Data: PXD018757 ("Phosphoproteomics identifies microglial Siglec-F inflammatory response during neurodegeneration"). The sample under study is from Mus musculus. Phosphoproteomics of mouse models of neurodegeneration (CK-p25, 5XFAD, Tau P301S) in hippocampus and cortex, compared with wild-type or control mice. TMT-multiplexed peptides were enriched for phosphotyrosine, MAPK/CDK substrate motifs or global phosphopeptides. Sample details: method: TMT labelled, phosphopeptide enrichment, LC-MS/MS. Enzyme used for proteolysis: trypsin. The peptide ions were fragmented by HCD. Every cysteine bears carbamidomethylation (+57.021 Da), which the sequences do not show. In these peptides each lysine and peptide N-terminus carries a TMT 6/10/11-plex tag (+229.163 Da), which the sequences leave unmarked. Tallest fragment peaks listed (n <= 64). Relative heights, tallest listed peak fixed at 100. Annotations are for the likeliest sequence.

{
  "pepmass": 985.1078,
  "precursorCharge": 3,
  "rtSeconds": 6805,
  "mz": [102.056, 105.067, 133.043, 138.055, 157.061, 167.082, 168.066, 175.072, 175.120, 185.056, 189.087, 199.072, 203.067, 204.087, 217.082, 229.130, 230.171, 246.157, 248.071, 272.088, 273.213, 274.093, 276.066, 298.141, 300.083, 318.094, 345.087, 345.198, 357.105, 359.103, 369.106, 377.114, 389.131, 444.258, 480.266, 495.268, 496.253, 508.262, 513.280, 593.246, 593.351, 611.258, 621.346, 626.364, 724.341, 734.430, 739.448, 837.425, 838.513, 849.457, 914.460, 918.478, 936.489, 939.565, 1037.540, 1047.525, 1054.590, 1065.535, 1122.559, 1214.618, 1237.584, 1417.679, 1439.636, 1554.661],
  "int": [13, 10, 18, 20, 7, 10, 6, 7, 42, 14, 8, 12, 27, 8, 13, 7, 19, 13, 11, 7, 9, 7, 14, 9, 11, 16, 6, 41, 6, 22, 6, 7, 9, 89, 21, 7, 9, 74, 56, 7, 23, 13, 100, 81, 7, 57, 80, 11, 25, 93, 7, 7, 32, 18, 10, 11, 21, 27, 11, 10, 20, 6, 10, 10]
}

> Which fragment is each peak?
m/z 175.120: y1 +R
m/z 246.157: y2 +A
m/z 444.258: y4 +PT
m/z 611.258: y5 +S[Phospho]
m/z 724.341: y6 +L
m/z 837.425: y7 +I
m/z 1037.540: y9 +TV
m/z 345.198: b1 +D
m/z 508.262: b2 +Y
m/z 621.346: b3 +I
m/z 734.430: b4 +L
m/z 849.457: b5 +D
m/z 936.489: b6 +S
m/z 1065.535: b7 +E
m/z 1122.559: b8 +G
m/z 1237.584: b9 +D
m/z 1439.636: b11 +SD
m/z 1554.661: b12 +D
m/z 229.130: y2-NH3
m/z 513.280: y5-H3PO4
m/z 593.246: y5-H2O
m/z 626.364: y6-H3PO4
m/z 739.448: y7-H3PO4
m/z 838.513: y8-H3PO4
m/z 939.565: y9-H3PO4
m/z 1054.590: y10-H3PO4
m/z 1214.618: y11-H3PO4
m/z 918.478: b6-H2O
m/z 1047.525: b7-H2O
m/z 480.266: a2
m/z 593.351: a3
m/z 175.072: int DS-CO
m/z 185.056: int DS-H2O
m/z 189.087: int SE-CO
m/z 199.072: int SE-H2O
m/z 203.067: int DS
m/z 217.082: int SE
m/z 248.071: int SC
m/z 276.066: int CD
m/z 300.083: int DSD-H2O
m/z 318.094: int DSD
m/z 359.103: int CDT-H2O
m/z 377.114: int CDT
m/z 389.131: int DSEG
m/z 102.056: imm E
m/z 133.043: imm C(cam)
m/z 230.171: cleaved tag

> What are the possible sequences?
DYILDSEGDSDDSCDTVILS[Phospho]PTAR (98%)

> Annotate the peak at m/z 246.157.
Identity of m/z 246.157: y2 - the last 2 residues (AR), charge 1+.

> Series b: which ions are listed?
b1, b2, b3, b4, b5, b6, b7, b8, b9, b11 and b12.

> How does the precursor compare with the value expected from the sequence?
Calculated m/z 985.1002 implies an error of +7.8 ppm.